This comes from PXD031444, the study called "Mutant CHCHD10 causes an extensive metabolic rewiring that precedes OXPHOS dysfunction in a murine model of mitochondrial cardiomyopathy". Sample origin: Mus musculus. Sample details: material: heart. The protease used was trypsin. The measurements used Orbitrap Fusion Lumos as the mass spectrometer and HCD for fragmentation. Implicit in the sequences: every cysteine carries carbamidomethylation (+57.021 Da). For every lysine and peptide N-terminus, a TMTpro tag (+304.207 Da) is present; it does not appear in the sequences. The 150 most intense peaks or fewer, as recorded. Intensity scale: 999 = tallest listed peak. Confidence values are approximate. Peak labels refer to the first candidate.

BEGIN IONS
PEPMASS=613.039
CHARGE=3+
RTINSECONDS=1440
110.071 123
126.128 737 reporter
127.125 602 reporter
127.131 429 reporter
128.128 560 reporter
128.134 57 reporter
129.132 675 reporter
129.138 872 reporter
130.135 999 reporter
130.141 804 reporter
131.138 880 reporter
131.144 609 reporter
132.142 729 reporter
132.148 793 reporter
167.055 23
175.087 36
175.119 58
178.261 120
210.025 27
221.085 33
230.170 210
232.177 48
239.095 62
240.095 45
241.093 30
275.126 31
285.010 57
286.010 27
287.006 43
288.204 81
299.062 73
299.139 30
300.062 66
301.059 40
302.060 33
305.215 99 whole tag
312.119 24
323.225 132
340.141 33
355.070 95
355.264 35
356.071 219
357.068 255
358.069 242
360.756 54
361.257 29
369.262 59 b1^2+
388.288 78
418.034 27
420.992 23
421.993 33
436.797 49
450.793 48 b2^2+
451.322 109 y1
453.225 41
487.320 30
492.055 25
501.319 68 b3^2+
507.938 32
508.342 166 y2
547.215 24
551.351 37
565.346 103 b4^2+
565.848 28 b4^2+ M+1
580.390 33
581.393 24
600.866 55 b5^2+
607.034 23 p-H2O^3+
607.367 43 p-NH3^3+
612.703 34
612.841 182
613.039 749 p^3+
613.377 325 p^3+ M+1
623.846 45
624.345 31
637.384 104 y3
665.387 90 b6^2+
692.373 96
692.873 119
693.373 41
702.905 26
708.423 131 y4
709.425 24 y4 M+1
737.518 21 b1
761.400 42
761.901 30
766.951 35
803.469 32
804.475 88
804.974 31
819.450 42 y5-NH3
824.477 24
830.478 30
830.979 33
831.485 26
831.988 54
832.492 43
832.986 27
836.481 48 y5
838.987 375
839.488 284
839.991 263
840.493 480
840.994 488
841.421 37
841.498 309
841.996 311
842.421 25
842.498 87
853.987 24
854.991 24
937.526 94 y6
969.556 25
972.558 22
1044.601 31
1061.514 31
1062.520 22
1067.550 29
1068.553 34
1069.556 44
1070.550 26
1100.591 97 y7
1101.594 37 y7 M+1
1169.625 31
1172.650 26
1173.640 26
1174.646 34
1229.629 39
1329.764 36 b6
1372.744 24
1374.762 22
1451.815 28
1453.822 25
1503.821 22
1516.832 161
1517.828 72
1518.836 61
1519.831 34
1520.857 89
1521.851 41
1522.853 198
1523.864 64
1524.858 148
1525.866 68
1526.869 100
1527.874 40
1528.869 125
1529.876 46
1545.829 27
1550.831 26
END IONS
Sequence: KYTQAEGK, probability 0.99
Mods: only the fixed ones
Theoretical neutral mass: 1836.0927 Da
Cleavages seen: 7 of 7
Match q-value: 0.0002
Protein's organism: Mus musculus
Precursor neutral mass: 1836.095 Da
Residues whose order the peaks leave open: none